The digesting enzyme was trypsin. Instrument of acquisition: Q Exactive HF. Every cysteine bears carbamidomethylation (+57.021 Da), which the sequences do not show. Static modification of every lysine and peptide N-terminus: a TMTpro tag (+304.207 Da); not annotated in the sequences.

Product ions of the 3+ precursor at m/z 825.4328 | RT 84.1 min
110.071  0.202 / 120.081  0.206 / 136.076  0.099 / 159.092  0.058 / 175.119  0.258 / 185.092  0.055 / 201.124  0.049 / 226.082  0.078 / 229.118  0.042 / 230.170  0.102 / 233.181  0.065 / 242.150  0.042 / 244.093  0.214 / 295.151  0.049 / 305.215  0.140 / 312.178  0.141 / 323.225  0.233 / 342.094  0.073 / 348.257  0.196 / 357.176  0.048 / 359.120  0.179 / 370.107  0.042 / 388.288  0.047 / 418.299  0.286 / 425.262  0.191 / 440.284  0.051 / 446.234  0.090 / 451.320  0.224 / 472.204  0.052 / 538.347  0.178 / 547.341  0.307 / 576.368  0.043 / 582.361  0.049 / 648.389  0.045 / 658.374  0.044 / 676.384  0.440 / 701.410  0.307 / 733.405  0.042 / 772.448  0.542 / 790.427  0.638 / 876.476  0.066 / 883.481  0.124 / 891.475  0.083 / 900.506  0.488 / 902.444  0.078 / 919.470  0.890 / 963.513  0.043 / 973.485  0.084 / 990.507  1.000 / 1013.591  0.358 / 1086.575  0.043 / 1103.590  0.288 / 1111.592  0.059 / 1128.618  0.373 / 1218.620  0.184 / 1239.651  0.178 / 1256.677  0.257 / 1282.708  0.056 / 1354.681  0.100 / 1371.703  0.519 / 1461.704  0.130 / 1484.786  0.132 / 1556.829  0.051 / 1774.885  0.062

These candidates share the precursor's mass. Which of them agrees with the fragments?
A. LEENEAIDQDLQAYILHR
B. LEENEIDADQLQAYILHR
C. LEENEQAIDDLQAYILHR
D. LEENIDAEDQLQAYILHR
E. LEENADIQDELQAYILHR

Option A: LEENEAIDQDLQAYILHR.

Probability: 99%
Peak assignments: {"y1": 175.119, "y2": 312.178, "y3": 425.262, "y4": 538.347, "y5": 701.410, "y6": 772.448, "y7": 900.506, "y8": 1013.591, "y9": 1128.618, "y10": 1256.677, "y11": 1371.703, "y12": 1484.786, "b1": 418.299, "b2": 547.341, "b3": 676.384, "b4": 790.427, "b5": 919.470, "b6": 990.507, "b7": 1103.590, "b8": 1218.620, "b10": 1461.704, "y2-NH3": 295.151, "y7-NH3": 883.481, "y9-NH3": 1111.592, "y10-NH3": 1239.651, "y11-NH3": 1354.681, "b3-H2O": 658.374, "b5-NH3": 902.444, "b6-NH3": 973.485, "a3": 648.389, "a5": 891.475, "ID-CO internal": 201.124, "EN-H2O internal": 226.082, "ID internal": 229.118, "LQ internal": 242.150, "EN internal": 244.093, "IDQ internal": 357.176, "DQD internal": 359.120, "IDQD internal": 472.204, "H immonium": 110.071, "Y immonium": 136.076, "whole tag": 305.215}